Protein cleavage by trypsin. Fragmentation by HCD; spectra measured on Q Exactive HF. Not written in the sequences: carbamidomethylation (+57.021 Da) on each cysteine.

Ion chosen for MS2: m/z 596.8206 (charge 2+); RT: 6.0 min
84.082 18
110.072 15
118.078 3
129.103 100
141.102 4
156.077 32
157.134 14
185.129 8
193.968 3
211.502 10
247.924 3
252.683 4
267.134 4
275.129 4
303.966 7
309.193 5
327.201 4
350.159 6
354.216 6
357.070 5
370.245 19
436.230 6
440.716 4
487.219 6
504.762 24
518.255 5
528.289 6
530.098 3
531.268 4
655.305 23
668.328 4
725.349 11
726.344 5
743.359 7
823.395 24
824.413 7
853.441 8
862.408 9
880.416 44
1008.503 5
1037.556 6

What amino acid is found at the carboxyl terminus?
Histidine [H].

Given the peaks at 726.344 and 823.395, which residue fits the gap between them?
The step is 97.051; proline (P) has residue mass 97.053 and matches it.

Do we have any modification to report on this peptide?
No reportable modification.

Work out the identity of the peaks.
156.077: y(1) +H, 350.159: y(3) +GH, 487.219: y(4) +H, 655.305: y(6) +PA, 726.344: y(7) +A, 823.395: y(8) +P, 880.416: y(9) +G, 440.716: y(9) 2+, 1008.503: y(10) +K, 504.762: y(10) 2+, 185.129: b(2) +AL, 370.245: b(4) +KG, 1037.556: b(11), 309.193: b(7)-H2O 2+, 157.134: a(2), 354.216: internal KGPA, 531.268: internal PAPAHG, 84.082: immonium K-NH3, 110.072: immonium H

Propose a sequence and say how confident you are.
ALKGPAPAHGHH
Estimated probability: 0.99

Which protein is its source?
ATP synthase F(0) complex subunit j, mitochondrial (Atp5mj, P56379), residues 47 to 58.

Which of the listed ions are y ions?
y1, y3, y4, y6, y7, y8, y9 and y10.

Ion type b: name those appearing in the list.
b2, b4 and b11.